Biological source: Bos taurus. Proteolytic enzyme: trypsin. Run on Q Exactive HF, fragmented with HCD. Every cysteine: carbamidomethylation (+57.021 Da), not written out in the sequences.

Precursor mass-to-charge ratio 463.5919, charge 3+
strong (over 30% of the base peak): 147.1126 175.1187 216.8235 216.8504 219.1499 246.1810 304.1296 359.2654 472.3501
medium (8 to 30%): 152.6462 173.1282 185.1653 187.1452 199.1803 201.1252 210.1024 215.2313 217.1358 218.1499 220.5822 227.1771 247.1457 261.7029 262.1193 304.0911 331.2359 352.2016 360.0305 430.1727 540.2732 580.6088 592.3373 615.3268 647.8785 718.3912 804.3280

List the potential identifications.
1. TLHYECIILVK, probability 99%

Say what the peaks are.
147.1126 = y1; 472.3501 = y4; 246.1810 = y2; 359.2654 = y3; 804.3280 = b6; 352.2016 = b3; 430.1727 = HYE internal; 187.1452 = a2

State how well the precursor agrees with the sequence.
Calculated m/z 463.5917 implies an error of +0.4 ppm.